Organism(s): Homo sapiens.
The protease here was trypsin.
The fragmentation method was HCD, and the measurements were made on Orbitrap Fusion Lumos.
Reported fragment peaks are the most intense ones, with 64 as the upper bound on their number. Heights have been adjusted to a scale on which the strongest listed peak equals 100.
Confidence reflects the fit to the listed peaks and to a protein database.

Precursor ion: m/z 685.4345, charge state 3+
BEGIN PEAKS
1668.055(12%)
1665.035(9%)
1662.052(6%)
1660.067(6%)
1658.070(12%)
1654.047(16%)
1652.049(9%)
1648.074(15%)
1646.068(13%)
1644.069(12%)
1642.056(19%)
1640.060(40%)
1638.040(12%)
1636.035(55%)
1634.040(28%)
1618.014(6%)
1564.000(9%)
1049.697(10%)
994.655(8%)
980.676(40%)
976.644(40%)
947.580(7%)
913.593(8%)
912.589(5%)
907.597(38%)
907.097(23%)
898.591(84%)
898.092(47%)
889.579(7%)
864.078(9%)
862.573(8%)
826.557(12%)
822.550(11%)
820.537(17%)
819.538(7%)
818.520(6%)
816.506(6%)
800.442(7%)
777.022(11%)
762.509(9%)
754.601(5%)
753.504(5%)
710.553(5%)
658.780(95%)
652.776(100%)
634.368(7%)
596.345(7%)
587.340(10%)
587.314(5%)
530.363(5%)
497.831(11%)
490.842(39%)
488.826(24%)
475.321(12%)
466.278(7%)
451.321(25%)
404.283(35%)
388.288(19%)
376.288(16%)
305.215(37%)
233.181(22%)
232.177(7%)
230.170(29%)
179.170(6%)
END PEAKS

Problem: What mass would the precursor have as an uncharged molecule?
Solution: 2053.282 Da, which is the difference m/z − 1.00728 multiplied by 3.

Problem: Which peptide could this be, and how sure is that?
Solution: [+304.2071]-VAK[+304.2071]S[+79.9663]PK[+304.2071]K[+304.2071]
How sure: near certain, 99%

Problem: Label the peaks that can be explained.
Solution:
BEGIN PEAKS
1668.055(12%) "none"
1665.035(9%) "none"
1662.052(6%) "none"
1660.067(6%) "none"
1658.070(12%) "none"
1654.047(16%) "none"
1652.049(9%) "none"
1648.074(15%) "none"
1646.068(13%) "none"
1644.069(12%) "none"
1642.056(19%) "none"
1640.060(40%) "none"
1638.040(12%) "none"
1636.035(55%) "none"
1634.040(28%) "none"
1618.014(6%) "none"
1564.000(9%) "none"
1049.697(10%) "y4-H3PO4"
994.655(8%) "none"
980.676(40%) "y3"
976.644(40%) "b4-H3PO4"
947.580(7%) "none"
913.593(8%) "none"
912.589(5%) "none"
907.597(38%) "none"
907.097(23%) "none"
898.591(84%) "none"
898.092(47%) "none"
889.579(7%) "none"
864.078(9%) "none"
862.573(8%) "none"
826.557(12%) "none"
822.550(11%) "none"
820.537(17%) "none"
819.538(7%) "none"
818.520(6%) "none"
816.506(6%) "none"
800.442(7%) "none"
777.022(11%) "y6-H3PO4++"
762.509(9%) "none"
754.601(5%) "none"
753.504(5%) "b6-H3PO4++"
710.553(5%) "none"
658.780(95%) "none"
652.776(100%) "prec-H3PO4+++"
634.368(7%) "none"
596.345(7%) "none"
587.340(10%) "none"
587.314(5%) "none"
530.363(5%) "none"
497.831(11%) "none"
490.842(39%) "y3++"
488.826(24%) "b4-H3PO4++"
475.321(12%) "b2"
466.278(7%) "none"
451.321(25%) "y1"
404.283(35%) "b1"
388.288(19%) "none"
376.288(16%) "a1"
305.215(37%) "intact tag"
233.181(22%) "none"
232.177(7%) "none"
230.170(29%) "none"
179.170(6%) "none"
END PEAKS

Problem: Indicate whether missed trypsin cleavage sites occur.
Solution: 2, after K3 and K6.